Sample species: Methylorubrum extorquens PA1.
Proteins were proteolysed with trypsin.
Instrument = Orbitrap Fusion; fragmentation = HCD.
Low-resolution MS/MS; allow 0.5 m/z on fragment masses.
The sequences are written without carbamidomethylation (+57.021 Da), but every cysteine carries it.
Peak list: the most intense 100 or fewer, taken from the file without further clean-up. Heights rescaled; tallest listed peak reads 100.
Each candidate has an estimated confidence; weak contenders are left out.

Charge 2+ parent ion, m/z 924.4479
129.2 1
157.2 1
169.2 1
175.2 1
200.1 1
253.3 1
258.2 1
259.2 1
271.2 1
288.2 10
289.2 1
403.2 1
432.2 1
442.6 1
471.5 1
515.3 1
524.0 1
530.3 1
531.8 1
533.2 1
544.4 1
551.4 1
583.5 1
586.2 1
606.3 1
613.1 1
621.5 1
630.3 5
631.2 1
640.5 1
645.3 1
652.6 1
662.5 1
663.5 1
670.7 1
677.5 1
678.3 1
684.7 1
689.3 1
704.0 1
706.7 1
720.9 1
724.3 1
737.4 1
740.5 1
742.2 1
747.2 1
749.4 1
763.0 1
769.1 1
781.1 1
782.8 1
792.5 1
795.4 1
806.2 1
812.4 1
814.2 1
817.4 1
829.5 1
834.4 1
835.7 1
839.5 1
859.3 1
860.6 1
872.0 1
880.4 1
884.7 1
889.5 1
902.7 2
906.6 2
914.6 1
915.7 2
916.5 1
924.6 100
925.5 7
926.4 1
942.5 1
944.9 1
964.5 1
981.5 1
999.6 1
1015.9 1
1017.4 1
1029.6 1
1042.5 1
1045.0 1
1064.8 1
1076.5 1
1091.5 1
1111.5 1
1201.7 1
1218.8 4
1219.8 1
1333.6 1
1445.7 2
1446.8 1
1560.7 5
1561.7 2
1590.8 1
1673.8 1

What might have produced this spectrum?
#1 TRQEDQALGPYADDLR, 99%

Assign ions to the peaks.
- y2, 288.2
- b14, 1560.7
- b5, 630.3
- y11, 1218.8
- prec-H2O++, 915.7
- b14 13C, 1561.7
- b13, 1445.7
- y8, 906.6
- y11 13C, 1219.8
- b5 13C, 631.2
- y1, 175.2
- y3, 403.2
- y11-NH3, 1201.7
- y12, 1333.6
- b8, 942.5
- b7-NH3, 812.4
- b7, 829.5
- b13 13C, 1446.8
- b4, 515.3
- y8-NH3, 889.5
- y2-NH3, 271.2
- b2, 258.2
- b9-H2O, 981.5
- b15, 1673.8
- y1-H2O, 157.2
- y14, 1590.8
- b9, 999.6